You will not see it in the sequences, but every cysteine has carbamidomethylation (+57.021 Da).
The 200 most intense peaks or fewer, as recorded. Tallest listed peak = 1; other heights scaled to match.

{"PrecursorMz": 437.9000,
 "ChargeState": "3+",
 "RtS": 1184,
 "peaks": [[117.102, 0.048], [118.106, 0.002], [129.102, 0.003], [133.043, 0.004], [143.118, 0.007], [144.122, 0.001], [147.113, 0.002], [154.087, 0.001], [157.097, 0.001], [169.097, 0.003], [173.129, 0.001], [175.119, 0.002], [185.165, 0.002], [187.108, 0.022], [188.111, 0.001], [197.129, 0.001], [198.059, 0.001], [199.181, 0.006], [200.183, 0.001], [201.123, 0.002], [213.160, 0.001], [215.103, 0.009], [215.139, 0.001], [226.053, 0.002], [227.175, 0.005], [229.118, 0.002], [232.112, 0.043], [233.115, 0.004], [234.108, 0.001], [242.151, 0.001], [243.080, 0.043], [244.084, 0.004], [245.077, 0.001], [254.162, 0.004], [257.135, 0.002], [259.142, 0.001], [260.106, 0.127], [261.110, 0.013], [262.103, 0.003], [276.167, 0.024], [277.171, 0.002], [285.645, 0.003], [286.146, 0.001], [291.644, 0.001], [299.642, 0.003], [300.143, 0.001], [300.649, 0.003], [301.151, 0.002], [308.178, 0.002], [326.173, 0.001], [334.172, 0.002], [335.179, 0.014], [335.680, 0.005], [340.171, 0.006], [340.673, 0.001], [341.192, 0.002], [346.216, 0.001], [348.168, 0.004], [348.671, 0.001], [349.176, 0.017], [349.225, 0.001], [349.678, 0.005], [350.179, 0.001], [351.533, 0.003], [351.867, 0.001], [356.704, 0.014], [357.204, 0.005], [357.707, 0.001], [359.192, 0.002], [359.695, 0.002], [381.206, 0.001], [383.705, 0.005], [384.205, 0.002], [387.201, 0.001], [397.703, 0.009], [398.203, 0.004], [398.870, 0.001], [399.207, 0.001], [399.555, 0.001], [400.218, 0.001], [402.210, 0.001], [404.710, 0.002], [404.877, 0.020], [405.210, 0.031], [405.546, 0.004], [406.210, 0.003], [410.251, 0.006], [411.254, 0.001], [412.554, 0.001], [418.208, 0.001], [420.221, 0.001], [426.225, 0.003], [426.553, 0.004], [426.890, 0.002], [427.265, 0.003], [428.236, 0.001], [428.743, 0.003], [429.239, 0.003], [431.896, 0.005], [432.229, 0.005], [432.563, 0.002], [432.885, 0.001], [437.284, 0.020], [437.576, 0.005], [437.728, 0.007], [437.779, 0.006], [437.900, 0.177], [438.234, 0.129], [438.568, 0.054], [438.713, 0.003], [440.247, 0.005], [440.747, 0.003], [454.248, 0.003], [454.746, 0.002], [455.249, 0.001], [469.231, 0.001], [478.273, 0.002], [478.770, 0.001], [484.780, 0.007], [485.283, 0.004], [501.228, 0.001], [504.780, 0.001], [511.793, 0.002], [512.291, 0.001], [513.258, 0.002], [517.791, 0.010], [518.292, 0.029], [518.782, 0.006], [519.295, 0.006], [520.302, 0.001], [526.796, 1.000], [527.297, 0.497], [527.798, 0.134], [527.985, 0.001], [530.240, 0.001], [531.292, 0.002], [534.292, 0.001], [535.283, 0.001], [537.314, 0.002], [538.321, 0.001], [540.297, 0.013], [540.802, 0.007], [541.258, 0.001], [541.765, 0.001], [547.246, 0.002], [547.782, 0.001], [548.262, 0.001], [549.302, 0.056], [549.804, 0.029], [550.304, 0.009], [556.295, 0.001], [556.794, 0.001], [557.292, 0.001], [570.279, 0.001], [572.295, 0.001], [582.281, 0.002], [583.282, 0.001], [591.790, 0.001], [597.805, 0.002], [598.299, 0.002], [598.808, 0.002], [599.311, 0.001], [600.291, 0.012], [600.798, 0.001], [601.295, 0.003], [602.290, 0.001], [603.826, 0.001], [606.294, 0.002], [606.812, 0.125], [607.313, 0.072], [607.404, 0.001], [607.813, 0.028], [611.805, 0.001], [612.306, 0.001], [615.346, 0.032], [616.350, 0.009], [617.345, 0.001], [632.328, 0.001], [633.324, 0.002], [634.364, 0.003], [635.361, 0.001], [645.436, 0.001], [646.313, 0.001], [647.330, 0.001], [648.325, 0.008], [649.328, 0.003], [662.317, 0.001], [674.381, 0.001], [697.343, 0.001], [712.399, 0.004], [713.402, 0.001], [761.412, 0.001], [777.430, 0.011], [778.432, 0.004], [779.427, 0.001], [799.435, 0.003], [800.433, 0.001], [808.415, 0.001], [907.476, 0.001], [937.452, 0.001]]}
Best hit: VCPRSPPLETR (confidence 99%)
Modifications: only the fixed ones
Mass error: +1.3 ppm
Matched intensity: 84%
Backbone bonds with an ion: 10 of 10
Labelled peaks:
175.119: y1
276.167: y2
405.210: y3
518.292: y4
615.346: y5
308.178: y5(2+)
712.399: y6
356.704: y6(2+)
799.435: y7
400.218: y7(2+)
478.273: y8(2+)
526.796: y9(2+)
351.533: y9(3+)
606.812: y10(2+)
404.877: y10(3+)
260.106: b2
513.258: b4
257.135: b4(2+)
600.291: b5
300.649: b5(2+)
697.343: b6
349.176: b6(2+)
397.703: b7(2+)
907.476: b8
454.248: b8(2+)
259.142: y2-NH3
387.201: y3-H2O
517.791: y9-H2O(2+)
597.805: y10-H2O(2+)
598.299: y10-NH3(2+)
582.281: b5-H2O
291.644: b5-H2O(2+)
340.171: b6-H2O(2+)
232.112: a2
572.295: a5
431.896: precursor-H2O(3+)
437.900: precursor(3+)
254.162: PR internal
341.192: PRS internal
133.043: imm(C(cam))
233.115: a2+i
261.110: b2+i
277.171: y2+i
301.151: b5(2+)+i
340.673: b6-H2O(2+)+i
349.678: b6(2+)+i
350.179: b6(2+)+2i
351.867: y9(3+)+i
357.204: y6(2+)+i
357.707: y6(2+)+2i
398.203: b7(2+)+i
406.210: y3+i
432.229: precursor-H2O(3+)+i
432.563: precursor-H2O(3+)+2i
438.234: precursor(3+)+i
438.568: precursor(3+)+2i
454.746: b8(2+)+i
455.249: b8(2+)+2i
478.770: y8(2+)+i
519.295: y4+i
520.302: y4+2i
527.297: y9(2+)+i
527.798: y9(2+)+2i
583.282: b5-H2O+i
601.295: b5+i
607.313: y10(2+)+i
607.813: y10(2+)+2i
616.350: y5+i
713.402: y6+i
800.433: y7+i

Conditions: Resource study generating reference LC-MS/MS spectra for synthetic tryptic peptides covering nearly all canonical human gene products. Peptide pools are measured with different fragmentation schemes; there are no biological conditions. Recorded for this sample: run type: standard. Fragmented using HCD. The peptides are synthetic standards.